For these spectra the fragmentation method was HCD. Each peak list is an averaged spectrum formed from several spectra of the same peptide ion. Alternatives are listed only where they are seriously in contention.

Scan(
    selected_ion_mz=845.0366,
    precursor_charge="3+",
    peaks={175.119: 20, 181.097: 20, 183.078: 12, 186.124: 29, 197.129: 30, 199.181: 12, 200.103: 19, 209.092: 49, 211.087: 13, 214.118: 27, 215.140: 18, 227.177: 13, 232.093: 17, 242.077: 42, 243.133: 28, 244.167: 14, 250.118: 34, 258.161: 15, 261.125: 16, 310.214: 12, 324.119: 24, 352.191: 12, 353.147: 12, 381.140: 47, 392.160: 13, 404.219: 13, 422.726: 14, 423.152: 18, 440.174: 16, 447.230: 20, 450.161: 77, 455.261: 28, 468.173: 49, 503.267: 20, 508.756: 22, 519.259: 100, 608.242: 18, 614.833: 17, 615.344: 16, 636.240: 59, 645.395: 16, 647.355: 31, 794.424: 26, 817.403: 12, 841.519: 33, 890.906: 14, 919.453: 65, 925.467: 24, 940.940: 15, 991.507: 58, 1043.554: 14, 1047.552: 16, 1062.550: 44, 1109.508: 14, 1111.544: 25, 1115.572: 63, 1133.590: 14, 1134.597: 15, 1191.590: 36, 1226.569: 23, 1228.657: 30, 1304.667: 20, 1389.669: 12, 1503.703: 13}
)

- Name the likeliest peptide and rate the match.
  Q(-17.03)PDGSWVNYNYDWMFKPGAM(+15.99)K (confident, 99%)

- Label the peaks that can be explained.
  181.097: a2; 209.092: b2; 324.119: b3; 353.147: a4; 381.140: b4; 392.160: int. NYN; 440.174: a5; 450.161: b5-18; 455.261: y5-64; 468.173: b5; 519.259: y5; 636.240: b6-18; 647.355: y6; 794.424: y7; 890.906: y14^2+; 925.467: y8; 1047.552: y9-64; 1111.544: y9; 1226.569: y10

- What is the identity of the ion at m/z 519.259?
  The ion y5 accounts for m/z 519.259: the last 5 residues (PGAMK), charge 1+.

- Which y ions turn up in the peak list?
  y5, y6, y7, y8, y9, y10 and y14.